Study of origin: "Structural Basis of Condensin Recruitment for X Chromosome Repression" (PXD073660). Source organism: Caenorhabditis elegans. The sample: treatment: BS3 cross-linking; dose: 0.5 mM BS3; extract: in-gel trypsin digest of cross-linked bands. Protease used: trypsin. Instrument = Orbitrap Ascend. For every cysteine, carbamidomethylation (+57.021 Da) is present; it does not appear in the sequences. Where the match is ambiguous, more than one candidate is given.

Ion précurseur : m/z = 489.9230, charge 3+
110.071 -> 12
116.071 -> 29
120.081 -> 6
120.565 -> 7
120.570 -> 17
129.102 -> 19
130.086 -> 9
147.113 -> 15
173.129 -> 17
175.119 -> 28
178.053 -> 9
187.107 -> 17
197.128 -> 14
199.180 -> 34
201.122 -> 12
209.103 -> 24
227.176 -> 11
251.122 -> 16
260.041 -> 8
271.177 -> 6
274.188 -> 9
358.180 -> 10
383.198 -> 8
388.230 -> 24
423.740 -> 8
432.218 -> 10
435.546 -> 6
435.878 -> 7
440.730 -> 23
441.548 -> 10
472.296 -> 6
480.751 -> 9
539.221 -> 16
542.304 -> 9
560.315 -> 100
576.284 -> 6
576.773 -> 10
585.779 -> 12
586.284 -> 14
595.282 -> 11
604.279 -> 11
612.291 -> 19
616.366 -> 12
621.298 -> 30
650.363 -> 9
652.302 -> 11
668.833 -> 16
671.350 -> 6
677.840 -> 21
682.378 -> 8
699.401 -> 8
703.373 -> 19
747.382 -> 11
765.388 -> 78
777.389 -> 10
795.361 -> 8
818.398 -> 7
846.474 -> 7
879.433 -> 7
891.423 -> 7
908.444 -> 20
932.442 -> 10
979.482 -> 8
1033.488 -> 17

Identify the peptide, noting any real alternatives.
LLAHTNDE[Methyl]ATNVR - 0.90

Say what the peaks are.
imm H (110.071), y_1 (175.119), a_2 (199.180), internal-AH (209.103), b_2 (227.176), y_2 (274.188), b_7^2+ (383.198), y_3 (388.230), y_5-H2O (542.304), y_5 (560.315), y_10-H2O^2+ (576.773), y_10^2+ (585.779), y_10^2+ isotope (586.284), y_11-H2O^2+ (612.291), y_11^2+ (621.298), b_6 (650.363), y_12-H2O^2+ (668.833), y_12^2+ (677.840), y_6 (703.373), b_7-H2O (747.382), b_7 (765.388), y_7 (818.398), b_8-NH3 (891.423), b_8 (908.444), y_8 (932.442), b_9 (979.482), y_9 (1033.488)

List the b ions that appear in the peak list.
b2, b6, b7, b8 and b9.

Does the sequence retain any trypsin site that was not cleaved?
None present.

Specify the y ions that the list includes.
y1, y2, y3, y5, y6, y7, y8, y9, y10, y11 and y12.